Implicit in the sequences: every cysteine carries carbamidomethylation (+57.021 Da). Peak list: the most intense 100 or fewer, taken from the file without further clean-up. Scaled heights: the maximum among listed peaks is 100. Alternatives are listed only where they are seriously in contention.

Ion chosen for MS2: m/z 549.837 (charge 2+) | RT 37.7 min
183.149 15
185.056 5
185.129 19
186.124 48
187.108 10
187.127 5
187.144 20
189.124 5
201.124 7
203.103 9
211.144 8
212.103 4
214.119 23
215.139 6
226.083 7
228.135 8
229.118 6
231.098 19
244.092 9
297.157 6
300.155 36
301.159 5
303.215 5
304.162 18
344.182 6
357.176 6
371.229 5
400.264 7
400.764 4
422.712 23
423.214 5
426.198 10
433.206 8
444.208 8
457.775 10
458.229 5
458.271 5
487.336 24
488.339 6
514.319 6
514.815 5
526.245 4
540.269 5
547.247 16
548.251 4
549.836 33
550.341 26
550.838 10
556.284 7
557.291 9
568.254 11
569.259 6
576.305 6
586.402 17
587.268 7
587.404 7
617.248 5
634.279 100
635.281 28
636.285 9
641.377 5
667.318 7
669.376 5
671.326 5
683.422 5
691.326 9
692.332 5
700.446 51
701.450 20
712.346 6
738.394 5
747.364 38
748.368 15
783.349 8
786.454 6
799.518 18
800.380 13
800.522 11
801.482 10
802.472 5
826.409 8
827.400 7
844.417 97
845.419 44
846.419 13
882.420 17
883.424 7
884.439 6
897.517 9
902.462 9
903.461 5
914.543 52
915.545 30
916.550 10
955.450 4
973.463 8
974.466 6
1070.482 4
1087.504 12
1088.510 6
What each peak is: 303.22 y2 +RK | 487.34 y4 +AL | 586.40 y5 +V | 700.45 y6 +N | 799.52 y7 +V | 400.26 y7++ | 914.54 y8 +D | 457.78 y8++ | 514.32 y9++ +L | 185.13 b2 +AL | 300.16 b3 +D | 683.42 y6-NH3 | 897.52 y8-NH3 | 549.84 precursor++ | 301.16 b3 13C | 400.76 y7++ 13C | 488.34 y4 13C | 550.34 precursor++ 13C | 550.84 precursor++ 13C2 | 587.40 y5 13C | 701.45 y6 13C | 800.52 y7 13C | 915.55 y8 13C | 916.55 y8 13C2
Leading candidate: ALDVNVALRK 0.99
Bond coverage: 7 of 9
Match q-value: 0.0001
Protein match: Retinol-binding protein 1 (RBP1, P09455)
Position in protein: 23-32
Precursor neutral mass: 1097.659 Da
Residues the ladder does not order: A7-L8, R9-K10
Probably mixed in: NVTELNEPLSNEER [z=3] - 214.12 b2 | 304.16 y2 | 433.21 y3 | 444.21 b4 | 547.25 y4 | 557.29 b5 | 634.28 y5 | 747.36 y6 | 800.38 b7 | 844.42 y7 | 973.46 y8 | 1087.50 y9

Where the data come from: The sample under study is from Homo sapiens. Sample conditions: health: colorectal cancer. The sample was digested using trypsin. Instrument and fragmentation method: Q Exactive, HCD.